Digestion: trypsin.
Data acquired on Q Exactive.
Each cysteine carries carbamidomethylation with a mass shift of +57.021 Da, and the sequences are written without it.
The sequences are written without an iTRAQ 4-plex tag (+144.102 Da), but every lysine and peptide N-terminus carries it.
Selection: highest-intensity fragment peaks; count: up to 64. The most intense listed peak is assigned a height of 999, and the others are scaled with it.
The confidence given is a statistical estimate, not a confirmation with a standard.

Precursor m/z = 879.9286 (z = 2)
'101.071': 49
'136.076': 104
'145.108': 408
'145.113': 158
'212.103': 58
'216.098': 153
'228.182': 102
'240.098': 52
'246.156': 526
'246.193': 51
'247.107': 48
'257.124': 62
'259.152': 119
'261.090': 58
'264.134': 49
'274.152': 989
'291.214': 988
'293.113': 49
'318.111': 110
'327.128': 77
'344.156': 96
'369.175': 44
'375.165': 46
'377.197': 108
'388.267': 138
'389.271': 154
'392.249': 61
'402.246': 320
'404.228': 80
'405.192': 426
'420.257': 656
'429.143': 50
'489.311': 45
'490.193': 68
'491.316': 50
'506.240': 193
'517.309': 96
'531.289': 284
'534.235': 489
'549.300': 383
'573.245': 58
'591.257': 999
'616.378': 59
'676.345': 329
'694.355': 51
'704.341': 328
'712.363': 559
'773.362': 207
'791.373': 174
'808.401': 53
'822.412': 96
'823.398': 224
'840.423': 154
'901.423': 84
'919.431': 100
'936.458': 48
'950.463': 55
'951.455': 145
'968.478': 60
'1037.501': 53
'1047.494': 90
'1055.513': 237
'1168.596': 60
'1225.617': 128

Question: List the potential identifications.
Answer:
1. EMEGLSQQYEEK | 0.99

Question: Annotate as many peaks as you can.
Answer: 101.071 is Q immonium, 136.076 is Y immonium, 145.108 is cleaved tag, 216.098 is int. SQ, 246.156 is a1+, 257.124 is int. QQ, 261.090 is int. ME, 274.152 is b1+, 291.214 is y1+, 293.113 is int. YE, 318.111 is int. MEG, 344.156 is int. SQQ, 377.197 is a2+, 402.246 is y2-H2O+, 405.192 is b2+, 420.257 is y2+, 506.240 is a3+, 531.289 is y3-H2O+, 534.235 is b3+, 549.300 is y3+, 573.245 is b4-H2O+, 591.257 is b4+, 676.345 is a5+, 694.355 is y4-H2O+, 704.341 is b5+, 712.363 is y4+, 773.362 is b6-H2O+, 791.373 is b6+, 822.412 is y5-H2O+, 823.398 is y5-NH3+, 840.423 is y5+, 901.423 is b7-H2O+, 919.431 is b7+, 950.463 is y6-H2O+, 951.455 is y6-NH3+, 968.478 is y6+, 1037.501 is y7-H2O+, 1047.494 is b8+, 1055.513 is y7+, 1168.596 is y8+, 1225.617 is y9+

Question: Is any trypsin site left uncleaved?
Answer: None.

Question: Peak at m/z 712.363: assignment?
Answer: The peak at m/z 712.363 comes from y4+, that is, the last 4 residues (YEEK), charge 1+.

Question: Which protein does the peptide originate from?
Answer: Myosin-11 (Myh11, O08638), residues 1400 to 1411.